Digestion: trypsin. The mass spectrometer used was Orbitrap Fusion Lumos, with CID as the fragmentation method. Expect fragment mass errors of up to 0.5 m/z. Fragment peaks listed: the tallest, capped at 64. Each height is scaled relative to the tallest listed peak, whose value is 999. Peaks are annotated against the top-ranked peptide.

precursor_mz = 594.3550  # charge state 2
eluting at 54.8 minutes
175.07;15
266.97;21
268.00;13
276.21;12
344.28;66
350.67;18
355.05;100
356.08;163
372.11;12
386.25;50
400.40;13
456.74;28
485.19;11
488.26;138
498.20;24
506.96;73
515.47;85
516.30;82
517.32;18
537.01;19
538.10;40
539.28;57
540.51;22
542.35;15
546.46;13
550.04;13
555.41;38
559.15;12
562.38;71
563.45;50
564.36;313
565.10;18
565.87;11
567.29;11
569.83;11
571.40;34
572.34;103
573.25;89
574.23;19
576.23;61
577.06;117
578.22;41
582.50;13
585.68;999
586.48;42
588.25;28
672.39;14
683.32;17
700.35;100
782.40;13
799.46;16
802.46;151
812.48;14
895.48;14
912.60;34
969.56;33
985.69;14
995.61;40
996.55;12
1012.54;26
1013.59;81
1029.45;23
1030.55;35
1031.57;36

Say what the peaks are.
- y_4, 488.26
- y_7 +GQE, 802.46
- b_1 +[TMT6plex]-R, 386.25
- b_3 +GQ, 571.40
- b_4 +E, 700.35
- b_5 +V, 799.46
- b_6 +L, 912.60
- b_6++, 456.74
- b_7 +T, 1013.59
- b_7-H2O, 995.61
- p-H2O++, 585.68

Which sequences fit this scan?
[TMT6plex]-RGQEVLTR
ID confidence: very high, 98%

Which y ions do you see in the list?
y4 and y7.

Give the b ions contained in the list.
b1, b3, b4, b5, b6 and b7.

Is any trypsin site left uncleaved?
It contains 1, located after R1.